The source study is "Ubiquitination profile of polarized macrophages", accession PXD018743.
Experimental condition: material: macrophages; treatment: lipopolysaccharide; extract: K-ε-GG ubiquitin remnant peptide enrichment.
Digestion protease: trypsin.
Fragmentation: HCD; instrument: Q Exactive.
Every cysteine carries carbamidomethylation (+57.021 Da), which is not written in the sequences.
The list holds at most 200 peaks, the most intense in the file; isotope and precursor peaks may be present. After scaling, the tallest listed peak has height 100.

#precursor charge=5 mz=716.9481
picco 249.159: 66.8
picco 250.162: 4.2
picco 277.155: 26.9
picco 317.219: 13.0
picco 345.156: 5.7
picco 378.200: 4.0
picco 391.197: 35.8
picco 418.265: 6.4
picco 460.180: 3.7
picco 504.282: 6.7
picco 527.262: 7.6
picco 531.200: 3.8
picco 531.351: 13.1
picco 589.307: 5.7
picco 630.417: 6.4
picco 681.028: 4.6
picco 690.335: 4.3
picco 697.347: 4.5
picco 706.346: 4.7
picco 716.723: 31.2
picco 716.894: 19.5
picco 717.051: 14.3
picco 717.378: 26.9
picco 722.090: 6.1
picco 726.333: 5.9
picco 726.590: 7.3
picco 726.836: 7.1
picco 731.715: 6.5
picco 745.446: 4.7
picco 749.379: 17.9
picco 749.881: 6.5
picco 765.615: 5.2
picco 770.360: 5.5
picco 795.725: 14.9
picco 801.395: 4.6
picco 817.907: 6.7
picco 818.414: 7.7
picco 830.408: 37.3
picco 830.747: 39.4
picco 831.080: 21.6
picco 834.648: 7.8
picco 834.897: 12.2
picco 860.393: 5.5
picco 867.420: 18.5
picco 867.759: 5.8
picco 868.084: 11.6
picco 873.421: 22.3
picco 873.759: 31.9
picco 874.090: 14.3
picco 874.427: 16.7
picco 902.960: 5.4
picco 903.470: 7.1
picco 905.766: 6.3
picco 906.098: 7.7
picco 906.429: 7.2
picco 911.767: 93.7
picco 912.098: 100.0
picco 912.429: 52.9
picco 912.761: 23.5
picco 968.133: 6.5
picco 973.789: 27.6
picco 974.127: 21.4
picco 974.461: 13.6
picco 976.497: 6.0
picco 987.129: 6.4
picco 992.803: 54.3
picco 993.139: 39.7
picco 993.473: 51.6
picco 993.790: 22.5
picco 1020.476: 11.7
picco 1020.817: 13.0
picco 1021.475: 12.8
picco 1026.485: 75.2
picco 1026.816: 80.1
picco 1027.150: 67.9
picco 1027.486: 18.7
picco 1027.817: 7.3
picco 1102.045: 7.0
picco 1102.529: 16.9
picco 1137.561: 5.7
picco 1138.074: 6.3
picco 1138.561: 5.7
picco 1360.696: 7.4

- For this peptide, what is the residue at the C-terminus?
  Lysine [K].

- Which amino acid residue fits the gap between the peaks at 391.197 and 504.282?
  A gap of 113.085 fits leucine or isoleucine (L/I), residue mass 113.084.

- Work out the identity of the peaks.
  y23^3 iso1 912.098, y23^3 911.767, y26^3 iso1 1026.816, y26^3 1026.485, y26^3 iso2 1027.150, internal IY-CO 249.159, y25^3 992.803, y23^3 iso2 912.429, y25^3 iso2 993.473, y25^3 iso1 993.139, y21^3 iso1 830.747, y21^3 830.408, b3 391.197, y22^3 iso1 873.759, y24^3 973.789, internal IY 277.155, y23^3 iso3 912.761, y22^3 873.421, y21^3 iso2 831.080, y24^3 iso1 974.127, y26^3 iso3 1027.486, y12^2 749.379, y22^3 iso3 874.427, y22^3 iso2 874.090, y24^3 iso2 974.461, y5 531.351, y3 317.219, y13^2 iso1 818.414, y11 1360.696, y15^2 iso1 903.470, y18^2 1102.045, b4 504.282, y13^2 817.907, y12^2 iso1 749.881, y6 630.417, y4 418.265, y16^2 976.497, y19^2 1137.561, internal TGW 345.156, y15^2 902.960, y7 745.446, y20^3 801.395, internal IY-CO iso1 250.162, internal YLT 378.200, internal TGWD 460.180

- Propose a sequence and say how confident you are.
  NIYLTGWDESQANHFAVHHDEEK(+114.04)DVITGLK
Reliability: near certain, 99%

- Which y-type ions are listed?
  y3, y4, y5, y6, y7, y11, y12, y13, y15, y16, y18, y19, y20, y21, y22, y23, y24, y25 and y26.

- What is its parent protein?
  NADPH oxidase 2 (Cybb, Q61093), residues 477 to 506.

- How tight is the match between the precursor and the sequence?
  We calculate m/z 716.9477, so the error is +0.6 ppm.

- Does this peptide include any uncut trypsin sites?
  None present.